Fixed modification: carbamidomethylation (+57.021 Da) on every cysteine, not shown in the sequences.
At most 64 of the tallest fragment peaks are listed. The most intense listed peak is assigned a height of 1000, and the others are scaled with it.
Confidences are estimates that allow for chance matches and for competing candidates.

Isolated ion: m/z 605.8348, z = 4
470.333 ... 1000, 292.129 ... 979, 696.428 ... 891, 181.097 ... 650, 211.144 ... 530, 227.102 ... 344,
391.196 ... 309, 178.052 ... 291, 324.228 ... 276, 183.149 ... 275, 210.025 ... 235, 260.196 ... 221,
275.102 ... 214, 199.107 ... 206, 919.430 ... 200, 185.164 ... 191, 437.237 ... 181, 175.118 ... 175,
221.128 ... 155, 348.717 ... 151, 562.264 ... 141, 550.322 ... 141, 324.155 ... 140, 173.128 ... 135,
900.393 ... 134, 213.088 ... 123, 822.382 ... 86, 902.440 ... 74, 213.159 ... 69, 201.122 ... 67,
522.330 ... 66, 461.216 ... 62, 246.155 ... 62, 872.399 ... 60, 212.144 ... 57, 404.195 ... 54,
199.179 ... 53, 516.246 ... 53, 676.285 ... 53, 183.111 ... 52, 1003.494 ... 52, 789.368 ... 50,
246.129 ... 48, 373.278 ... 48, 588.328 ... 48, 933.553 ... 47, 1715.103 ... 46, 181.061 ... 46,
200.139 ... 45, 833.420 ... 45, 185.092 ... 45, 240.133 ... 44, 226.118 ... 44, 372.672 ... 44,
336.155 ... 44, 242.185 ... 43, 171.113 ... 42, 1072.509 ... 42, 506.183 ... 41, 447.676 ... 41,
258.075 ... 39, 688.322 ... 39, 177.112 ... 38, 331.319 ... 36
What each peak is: 260.196 is y2 +LK, 373.278 is y3 +L, 470.333 is y4 +P, 696.428 is y6 +PE, 348.717 is y6(2+), 292.129 is b2 +YQ, 391.196 is b3 +V, 242.185 is y2-18, 275.102 is b2-17, 324.155 is internal PEP, 324.228 is internal PLL, 437.237 is internal IPEP, 550.322 is internal PEPLL
Matches:
#1 YQVLSAVHTHSSITSIPEPLLK	90%
PTMs: none | Formula: C110H178N28O33 | Theoretical neutral mass: 2419.3111 Da | Backbone bonds with an ion: 6 of 21 | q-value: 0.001 | Measured neutral mass: 2419.310 Da | Order not shown by the fragments: Y1-Q2, L4-I16, P17-E18, L21-K22

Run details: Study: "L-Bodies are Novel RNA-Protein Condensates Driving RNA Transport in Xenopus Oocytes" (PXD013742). The sample was sourced from Xenopus laevis. Sample conditions: material: oocyte lysate, cross-linked, size-exclusion void-volume fractions; time: stage II oocyte; treatment: control IgG immunoprecipitation. Protein digestion was performed with trypsin. The instrument in this experiment was Q Exactive.